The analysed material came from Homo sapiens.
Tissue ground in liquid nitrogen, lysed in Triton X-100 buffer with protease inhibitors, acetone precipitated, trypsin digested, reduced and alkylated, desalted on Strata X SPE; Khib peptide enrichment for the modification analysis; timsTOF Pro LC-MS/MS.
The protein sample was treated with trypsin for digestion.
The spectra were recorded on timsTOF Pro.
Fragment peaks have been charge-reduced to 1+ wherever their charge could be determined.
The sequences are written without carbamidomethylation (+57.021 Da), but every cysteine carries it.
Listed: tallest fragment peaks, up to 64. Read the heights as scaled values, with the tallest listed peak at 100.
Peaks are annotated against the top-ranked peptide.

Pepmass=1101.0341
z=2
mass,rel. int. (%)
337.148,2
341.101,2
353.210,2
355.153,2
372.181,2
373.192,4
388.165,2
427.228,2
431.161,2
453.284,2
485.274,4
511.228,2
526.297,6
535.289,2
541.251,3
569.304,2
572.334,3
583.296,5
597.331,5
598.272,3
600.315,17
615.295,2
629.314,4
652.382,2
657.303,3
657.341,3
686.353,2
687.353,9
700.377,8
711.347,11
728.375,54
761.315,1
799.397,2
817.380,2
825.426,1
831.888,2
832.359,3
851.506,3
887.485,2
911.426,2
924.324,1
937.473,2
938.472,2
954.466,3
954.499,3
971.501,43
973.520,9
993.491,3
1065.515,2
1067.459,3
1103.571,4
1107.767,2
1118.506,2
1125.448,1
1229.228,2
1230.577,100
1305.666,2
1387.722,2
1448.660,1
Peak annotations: no ion series assigned
Plausible peptides: not identified